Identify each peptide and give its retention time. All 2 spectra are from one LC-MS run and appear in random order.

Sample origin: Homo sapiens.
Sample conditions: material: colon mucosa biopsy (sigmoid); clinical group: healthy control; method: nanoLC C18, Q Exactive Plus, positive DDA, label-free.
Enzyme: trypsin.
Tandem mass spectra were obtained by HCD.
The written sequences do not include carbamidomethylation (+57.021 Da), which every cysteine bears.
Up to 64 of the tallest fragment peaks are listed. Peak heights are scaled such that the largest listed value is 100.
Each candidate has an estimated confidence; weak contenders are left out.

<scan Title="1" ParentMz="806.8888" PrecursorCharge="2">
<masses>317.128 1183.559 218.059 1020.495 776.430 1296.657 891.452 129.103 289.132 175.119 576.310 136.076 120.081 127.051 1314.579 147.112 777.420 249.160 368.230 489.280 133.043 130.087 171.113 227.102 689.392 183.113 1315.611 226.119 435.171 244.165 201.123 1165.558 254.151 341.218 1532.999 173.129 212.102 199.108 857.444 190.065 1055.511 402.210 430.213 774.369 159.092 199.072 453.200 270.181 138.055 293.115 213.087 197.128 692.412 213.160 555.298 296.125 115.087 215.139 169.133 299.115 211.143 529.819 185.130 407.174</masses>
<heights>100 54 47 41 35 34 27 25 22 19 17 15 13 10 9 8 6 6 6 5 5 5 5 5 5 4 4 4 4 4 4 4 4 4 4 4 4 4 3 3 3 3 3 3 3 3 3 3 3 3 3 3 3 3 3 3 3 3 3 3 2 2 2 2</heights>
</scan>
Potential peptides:
1. CGVLYEDSLSSQVR 0.99
Fragment annotation:
mz,ion
317.128,b(3)
1183.559,y(10)
218.059,b(2)
1020.495,y(9)
776.430,y(7)
891.452,y(8)
289.132,a(3)
175.119,y(1)
576.310,y(5)
136.076,imm Y
489.280,y(4)
133.043,a(1)
689.392,y(6)
183.113,int. SL-H2O
201.123,int. SL
1165.558,y(10)-H2O
173.129,int. SL-CO
190.065,a(2)
430.213,b(4)
270.181,int. GVL
293.115,int. YE
213.160,int. VL
299.115,b(3)-H2O
Eluted at 99.6 min

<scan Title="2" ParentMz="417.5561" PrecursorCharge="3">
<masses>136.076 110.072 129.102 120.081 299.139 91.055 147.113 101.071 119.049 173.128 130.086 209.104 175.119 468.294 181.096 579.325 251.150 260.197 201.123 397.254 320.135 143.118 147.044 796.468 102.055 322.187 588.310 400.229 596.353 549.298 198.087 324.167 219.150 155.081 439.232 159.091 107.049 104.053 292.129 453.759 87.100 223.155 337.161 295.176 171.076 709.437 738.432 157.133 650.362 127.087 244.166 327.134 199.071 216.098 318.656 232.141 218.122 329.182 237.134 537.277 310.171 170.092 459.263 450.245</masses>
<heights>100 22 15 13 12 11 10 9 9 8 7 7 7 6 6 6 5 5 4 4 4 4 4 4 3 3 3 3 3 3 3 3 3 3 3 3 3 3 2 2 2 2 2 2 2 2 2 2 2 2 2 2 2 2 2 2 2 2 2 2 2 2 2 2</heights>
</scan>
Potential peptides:
1. YYQSLQAHLK 0.99
Fragment annotation:
mz,ion
136.076,imm Y
110.072,imm H
129.102,y(1)-H2O
299.139,a(2)
147.113,y(1)
101.071,imm Q
173.128,int. SL-CO
130.086,y(1)-NH3
209.104,int. AH
468.294,y(4)
579.325,y(5)-NH3
251.150,int. HL
260.197,y(2)
201.123,int. SL
397.254,y(3)
796.468,y(7)
322.187,int. AHL
596.353,y(5)
198.087,int. QS-H2O
292.129,int. YQ
453.759,y(8)-H2O++
223.155,int. HL-CO
337.161,int. QAH
709.437,y(6)
327.134,b(2)
216.098,int. QS
329.182,int. QSL
450.245,int. LQAH
Eluted at 40.7 min